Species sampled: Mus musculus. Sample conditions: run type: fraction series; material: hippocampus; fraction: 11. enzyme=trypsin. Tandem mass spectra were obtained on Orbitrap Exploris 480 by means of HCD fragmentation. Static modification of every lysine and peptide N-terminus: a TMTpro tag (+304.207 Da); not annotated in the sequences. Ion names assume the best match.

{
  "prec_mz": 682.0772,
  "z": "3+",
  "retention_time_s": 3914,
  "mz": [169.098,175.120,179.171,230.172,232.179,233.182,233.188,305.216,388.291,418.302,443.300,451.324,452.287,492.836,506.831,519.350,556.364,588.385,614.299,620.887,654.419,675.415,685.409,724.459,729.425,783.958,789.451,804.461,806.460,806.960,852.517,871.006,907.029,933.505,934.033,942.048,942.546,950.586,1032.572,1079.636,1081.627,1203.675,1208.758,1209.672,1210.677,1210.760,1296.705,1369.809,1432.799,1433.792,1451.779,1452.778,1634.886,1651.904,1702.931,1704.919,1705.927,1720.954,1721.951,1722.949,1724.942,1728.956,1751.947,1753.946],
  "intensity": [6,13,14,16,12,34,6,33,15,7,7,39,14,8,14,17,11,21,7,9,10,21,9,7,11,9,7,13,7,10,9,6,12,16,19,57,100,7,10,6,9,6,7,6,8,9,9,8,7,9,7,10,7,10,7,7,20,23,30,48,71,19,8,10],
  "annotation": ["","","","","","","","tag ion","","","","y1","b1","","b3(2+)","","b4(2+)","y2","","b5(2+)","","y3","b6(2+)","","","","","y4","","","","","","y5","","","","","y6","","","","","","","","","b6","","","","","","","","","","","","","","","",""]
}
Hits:
1. FKQVEESHK - near certain
PTMs: only the fixed ones
Elemental formula: C74[13C]21H153N17[15N]6O25
Precursor mass error: +8.0 ppm
Explained intensity: 22%
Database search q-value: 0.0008
Measured neutral mass: 2043.210 Da